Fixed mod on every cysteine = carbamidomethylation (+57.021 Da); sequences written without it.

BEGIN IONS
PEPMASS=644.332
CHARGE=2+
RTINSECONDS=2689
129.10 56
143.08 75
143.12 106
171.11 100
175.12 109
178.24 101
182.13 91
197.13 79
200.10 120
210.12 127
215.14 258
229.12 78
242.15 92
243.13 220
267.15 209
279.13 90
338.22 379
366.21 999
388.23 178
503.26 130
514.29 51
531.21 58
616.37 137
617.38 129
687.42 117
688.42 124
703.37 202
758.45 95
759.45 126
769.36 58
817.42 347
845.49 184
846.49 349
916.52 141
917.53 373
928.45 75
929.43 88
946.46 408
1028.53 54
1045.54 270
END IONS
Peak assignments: y1 (175.12) | a2 (215.14) | b2 (243.13) | y4 (388.23) | y5 (503.26) | y7 (703.37) | y8 (817.42) | y9-H2O (928.45) | y9-NH3 (929.43) | y9 (946.46) | y10 (1045.54)
Best candidate: ELVENSLDAAAR
Estimated confidence: 99%
Molecular formula: C53H90N16O21
Matched intensity: 33%
Bonds covered: 7 of 11
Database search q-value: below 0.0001
Precursor neutral mass: 1286.649 Da
Likely interfering peptide: GLAQASAAGVITAR, 2+, precursor 643.37. Ions: b2 (171.11) | b3 (242.15) | y7 (687.42) | y8 (758.45) | y9 (845.49) | y10 (916.52)

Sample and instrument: The origin of the sample is Moorella thermoacetica ATCC 39073. The sample: strain: ATCC 39073. Digestion was done with trypsin. How were the spectra acquired? On Orbitrap Fusion Lumos, using HCD.